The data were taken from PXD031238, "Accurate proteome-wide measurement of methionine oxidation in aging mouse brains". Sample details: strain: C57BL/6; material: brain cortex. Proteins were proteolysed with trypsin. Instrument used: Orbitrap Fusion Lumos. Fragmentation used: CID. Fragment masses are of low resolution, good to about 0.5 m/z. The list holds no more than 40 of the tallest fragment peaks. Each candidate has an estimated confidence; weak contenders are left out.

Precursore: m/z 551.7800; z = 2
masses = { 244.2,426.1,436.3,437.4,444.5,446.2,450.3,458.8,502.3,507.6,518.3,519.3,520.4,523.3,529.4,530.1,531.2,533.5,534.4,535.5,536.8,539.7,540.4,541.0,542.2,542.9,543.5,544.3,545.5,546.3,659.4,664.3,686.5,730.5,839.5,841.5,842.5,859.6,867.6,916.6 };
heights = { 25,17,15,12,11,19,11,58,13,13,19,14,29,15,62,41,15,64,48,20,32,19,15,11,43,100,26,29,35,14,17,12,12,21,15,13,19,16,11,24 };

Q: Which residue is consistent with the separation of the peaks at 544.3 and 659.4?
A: The residue matching the gap of 115.1 is aspartate (D), residue mass 115.0.

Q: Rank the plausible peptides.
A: VSWADNSVPK
Confidence in the match: 99%
Not ruled out: none

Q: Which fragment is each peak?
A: 244.2 y2 | 458.8 y8(2+) | 502.3 y9(2+) | 542.9 precursor-H2O(2+) | 544.3 y5 | 659.4 y6 | 730.5 y7 | 841.5 b8-H2O | 842.5 b8-NH3 | 859.6 b8 | 916.6 y8

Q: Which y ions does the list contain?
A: y2, y5, y6, y7, y8 and y9.